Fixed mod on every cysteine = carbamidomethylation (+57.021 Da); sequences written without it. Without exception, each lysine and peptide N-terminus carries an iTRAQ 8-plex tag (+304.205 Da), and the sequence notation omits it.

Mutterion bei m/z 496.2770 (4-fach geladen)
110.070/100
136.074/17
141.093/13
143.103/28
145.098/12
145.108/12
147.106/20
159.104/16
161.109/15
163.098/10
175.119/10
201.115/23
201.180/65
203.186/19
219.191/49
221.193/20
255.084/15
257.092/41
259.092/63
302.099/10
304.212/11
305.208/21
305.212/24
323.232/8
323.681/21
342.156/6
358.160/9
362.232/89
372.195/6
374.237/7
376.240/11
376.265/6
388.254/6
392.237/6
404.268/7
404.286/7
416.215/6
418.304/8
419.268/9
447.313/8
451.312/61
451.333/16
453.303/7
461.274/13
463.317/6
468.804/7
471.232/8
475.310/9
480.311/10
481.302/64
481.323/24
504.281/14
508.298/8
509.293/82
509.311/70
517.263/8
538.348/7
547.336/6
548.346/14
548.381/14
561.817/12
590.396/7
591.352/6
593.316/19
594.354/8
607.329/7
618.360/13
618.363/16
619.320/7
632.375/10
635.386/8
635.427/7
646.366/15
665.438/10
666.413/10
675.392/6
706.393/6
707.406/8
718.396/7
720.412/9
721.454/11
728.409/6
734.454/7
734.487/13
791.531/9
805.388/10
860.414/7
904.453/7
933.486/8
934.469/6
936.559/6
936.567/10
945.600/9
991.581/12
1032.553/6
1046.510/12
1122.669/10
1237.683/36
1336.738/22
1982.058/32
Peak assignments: 110.070 [immonium H], 362.232 [b(1)], 509.311 [b(2)], 481.302 [a(2)], 451.312 [y(1)], 1237.683 [y(8)], 305.212 [whole tag], 1336.738 [y(9)], 323.681 [b(3) 2+], 618.363 [a(3)], 646.366 [b(3)], 561.817 [y(7) 2+], 1046.510 [b(7)], 304.212 [y(2) 2+], 302.099 [internal-DAD], 936.567 [y(5)], 590.396 [y(2)-NH3], 728.409 [y(10)-H2O 2+]
Top candidate: GFHVDADLTDRK
Probability: 99%
Cleavages seen: 8 of 11; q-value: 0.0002; Order taken from the database: A6-D7, L8-D10

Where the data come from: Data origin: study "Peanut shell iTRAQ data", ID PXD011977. Species: Arachis hypogaea. Sample details: run type: fraction series; material: shell; extract: high-pH reversed-phase peptide fraction; itraq channels: mixed treatment conditions. For digestion, trypsin was used. Run on TripleTOF 5600.